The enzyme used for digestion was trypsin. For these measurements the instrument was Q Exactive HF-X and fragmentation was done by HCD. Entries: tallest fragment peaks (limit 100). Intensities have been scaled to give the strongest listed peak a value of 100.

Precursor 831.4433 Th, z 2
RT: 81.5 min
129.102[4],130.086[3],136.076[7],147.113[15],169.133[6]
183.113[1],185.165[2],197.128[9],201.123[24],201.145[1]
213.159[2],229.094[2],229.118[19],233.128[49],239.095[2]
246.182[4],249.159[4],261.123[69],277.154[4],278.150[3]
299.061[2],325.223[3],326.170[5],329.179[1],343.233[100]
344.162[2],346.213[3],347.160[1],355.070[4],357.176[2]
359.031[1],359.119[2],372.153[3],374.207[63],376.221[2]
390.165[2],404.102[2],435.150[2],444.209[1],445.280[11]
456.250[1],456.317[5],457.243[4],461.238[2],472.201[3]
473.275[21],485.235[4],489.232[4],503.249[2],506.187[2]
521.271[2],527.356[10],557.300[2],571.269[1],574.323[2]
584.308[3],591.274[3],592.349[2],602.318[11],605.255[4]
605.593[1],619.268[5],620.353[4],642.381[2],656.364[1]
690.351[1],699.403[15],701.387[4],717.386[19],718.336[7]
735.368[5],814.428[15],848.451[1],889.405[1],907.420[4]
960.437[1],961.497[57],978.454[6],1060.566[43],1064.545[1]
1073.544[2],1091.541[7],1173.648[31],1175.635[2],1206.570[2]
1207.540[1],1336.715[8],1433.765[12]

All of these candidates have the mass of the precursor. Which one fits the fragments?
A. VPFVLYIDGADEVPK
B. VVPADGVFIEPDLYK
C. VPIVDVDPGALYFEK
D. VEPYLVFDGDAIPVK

Option D. How many b and y ions does each candidate match? 3 for A, 1 for B, 2 for C and 21 for D.

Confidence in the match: firm
Interpreted peaks: y1-18 = 129.10; y1-17 = 130.09; Imm-Y = 136.08; y1 = 147.11; internal PV-28 = 169.13; internal LV-28 = 185.17; internal PV = 197.13; a2 = 201.12; internal LV = 213.16; b2 = 229.12; internal PY-28 = 233.13; y2 = 246.18; internal YL-28 = 249.16; internal PY = 261.12; internal YL = 277.15; y3-18 = 325.22; b3 = 326.17; y3 = 343.23; internal GDAI = 357.18; internal DGDA = 359.12; internal EPY-18 = 372.15; internal PYL = 374.21; internal YLV = 376.22; internal EPY = 390.17; internal FDGD = 435.15; y4 = 456.32; a4 = 461.24; internal PYLV = 473.28; b4 = 489.23; internal EPYL = 503.25; y5 = 527.36; a5 = 574.32; b5-18 = 584.31; b5 = 602.32; y6 = 642.38; y7 = 699.40; b6 = 701.39; y13(2+) = 717.39; internal PYLVFD = 735.37; y8 = 814.43; b7 = 848.45; y9 = 961.50; y10 = 1060.57; y11 = 1173.65; b11 = 1206.57; y12 = 1336.72; y13 = 1433.77